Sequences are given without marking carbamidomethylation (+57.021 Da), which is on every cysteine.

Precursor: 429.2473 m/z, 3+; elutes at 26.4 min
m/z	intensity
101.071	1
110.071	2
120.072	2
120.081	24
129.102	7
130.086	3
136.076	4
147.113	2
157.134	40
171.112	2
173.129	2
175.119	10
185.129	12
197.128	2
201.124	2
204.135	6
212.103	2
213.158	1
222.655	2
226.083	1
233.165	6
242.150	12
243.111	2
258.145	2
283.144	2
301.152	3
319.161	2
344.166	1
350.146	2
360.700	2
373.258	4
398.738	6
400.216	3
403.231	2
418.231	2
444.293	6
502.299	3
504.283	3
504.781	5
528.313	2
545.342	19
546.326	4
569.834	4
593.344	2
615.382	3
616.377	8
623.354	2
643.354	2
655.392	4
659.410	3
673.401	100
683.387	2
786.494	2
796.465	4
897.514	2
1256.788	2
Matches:
1. FLQTHIKVDGK | 0.99
Chemical formula: C59H96N16O16
Theoretical neutral mass: 1284.7190 Da
Error: +0.8 ppm
Matched intensity: 27%
Bonds covered: 9 of 10
Protein match: Large ribosomal subunit protein eL22 (TGRH88_031200, A0A7J6K8Z6)
Protein positions: 51-61
Organism: Toxoplasma gondii
Residues the ladder does not order: L2-Q3
Peaks accounted for: 147.11 is y1; 204.14 is y2; 319.16 is y3; 418.23 is y4; 546.33 is y5; 659.41 is y6; 796.47 is y7; 398.74 is y7++; 897.51 is y8; 569.83 is y10++; 129.10 is y1-H2O; 130.09 is y1-NH3; 301.15 is y3-H2O; 400.22 is y4-H2O; 528.31 is y5-H2O; 504.28 is y9-H2O++; 504.78 is y9-NH3++; 233.17 is a2; 101.07 is immonium Q; 110.07 is immonium H; 120.08 is immonium F
Looks chimeric with: ALGATAVVR, 2+, precursor 429.26. Ions: 175.12 is y1; 185.13 is b2; 242.15 is b3; 373.26 is y3; 444.29 is y4; 545.34 is y5; 616.38 is y6; 673.40 is y7

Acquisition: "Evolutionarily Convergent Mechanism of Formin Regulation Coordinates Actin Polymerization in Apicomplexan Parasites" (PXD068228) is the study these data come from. The sample was prepared from Toxoplasma gondii ME49. Recorded for this sample: strain: ME49; extract: in-gel tryptic digest. Digested with trypsin. MS used: Orbitrap Eclipse.